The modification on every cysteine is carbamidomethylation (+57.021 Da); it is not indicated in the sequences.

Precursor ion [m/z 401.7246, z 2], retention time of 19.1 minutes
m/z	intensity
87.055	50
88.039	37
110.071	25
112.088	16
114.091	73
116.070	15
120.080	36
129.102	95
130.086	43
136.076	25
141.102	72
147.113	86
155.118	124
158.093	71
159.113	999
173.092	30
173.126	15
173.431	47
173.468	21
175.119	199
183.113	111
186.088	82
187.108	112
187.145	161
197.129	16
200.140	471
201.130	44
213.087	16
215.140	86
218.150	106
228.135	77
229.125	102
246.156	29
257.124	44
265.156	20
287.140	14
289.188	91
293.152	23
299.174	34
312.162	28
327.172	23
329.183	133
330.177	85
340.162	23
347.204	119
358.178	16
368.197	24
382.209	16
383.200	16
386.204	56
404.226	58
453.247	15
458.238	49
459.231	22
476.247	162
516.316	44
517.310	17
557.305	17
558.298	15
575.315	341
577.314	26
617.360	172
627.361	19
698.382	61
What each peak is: a1 = 87.055; imm(R-NH3) = 112.088; y1-NH3 = 158.093; y1 = 175.119; a2 = 200.140; b2 = 228.135; y2 = 246.156; y3-NH3 = 330.177; y3 = 347.204; y4-H2O = 458.238; y4 = 476.247; y5-H2O = 557.305; y5 = 575.315
Putative peptide: NIVETAR [almost certain, 98%]
PTMs: none; Theoretical neutral mass: 801.4345 Da; Error: +0.2 ppm; Matched intensity: 32%; Cleavages seen: 5 of 6; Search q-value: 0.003; Protein match: Recombination factor protein RarA (HMPREF0397_0137, D5RAA2); Protein positions: 91-97; Precursor neutral mass: 801.435 Da; Residues the ladder does not order: N1-I2

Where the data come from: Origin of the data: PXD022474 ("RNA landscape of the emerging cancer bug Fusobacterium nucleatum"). The biological material was derived from Fusobacterium nucleatum subsp. nucleatum ATCC 23726. Experimental condition: strain: ATCC 23726. Digestion was done with trypsin. MS2 spectra: HCD, acquired on Orbitrap Fusion.